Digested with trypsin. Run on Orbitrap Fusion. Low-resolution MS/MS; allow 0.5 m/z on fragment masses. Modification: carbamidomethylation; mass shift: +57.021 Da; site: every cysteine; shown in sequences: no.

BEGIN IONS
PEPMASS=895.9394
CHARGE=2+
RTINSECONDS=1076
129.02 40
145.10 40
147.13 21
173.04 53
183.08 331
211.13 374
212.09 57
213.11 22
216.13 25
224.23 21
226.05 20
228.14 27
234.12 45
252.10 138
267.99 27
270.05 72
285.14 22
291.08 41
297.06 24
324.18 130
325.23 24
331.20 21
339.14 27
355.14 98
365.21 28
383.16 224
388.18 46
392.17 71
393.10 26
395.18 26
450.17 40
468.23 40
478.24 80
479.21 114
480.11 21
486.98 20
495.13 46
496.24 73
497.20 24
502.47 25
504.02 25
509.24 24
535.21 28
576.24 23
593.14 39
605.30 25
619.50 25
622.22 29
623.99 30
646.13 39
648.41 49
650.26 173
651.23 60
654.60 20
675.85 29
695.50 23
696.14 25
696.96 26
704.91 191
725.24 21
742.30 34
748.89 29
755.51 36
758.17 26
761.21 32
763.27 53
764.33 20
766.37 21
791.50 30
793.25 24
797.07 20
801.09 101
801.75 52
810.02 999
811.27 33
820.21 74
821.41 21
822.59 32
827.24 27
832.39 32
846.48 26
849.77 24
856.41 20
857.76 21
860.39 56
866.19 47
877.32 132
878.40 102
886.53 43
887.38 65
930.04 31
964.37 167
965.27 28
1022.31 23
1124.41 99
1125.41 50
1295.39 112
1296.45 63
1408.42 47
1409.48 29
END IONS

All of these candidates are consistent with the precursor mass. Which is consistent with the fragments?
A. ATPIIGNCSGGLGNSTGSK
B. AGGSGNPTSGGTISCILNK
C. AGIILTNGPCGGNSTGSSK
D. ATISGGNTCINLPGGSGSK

A - ATPIIGNCSGGLGNSTGSK. Matches (b and y ions) = 25 for A, 5 for B, 8 for C and 7 for D.

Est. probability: 0.99
Ions assigned:
mz,ion
810.02,y17++
383.16,b4+
704.91,y15++
650.26,y7+ or b7-NH3+
964.37,y11+
252.10,b3-H2O+
877.32,y10+
479.21,y5+
1295.39,y14+
801.09,y17-H2O++
1124.41,y12+
355.14,a4+
478.24,b5-H2O+
496.24,b5+
270.05,b3+
392.17,y4+
1296.45,y14+ isotope
763.27,y8+
173.04,b2+
1125.41,y12+ isotope
234.12,y2+
291.08,y3+
129.02,y1-H2O+
468.23,a5+
145.10,a2+
593.14,y6+
535.21,b6-H2O+
965.27,y11+ isotope
365.21,b4-H2O+
827.24,b8+
393.10,y4+ isotope
216.13,y2-H2O+
497.20,b5+ isotope
576.24,y6-NH3+
480.11,y5+ isotope
147.13,y1+
764.33,y8+ isotope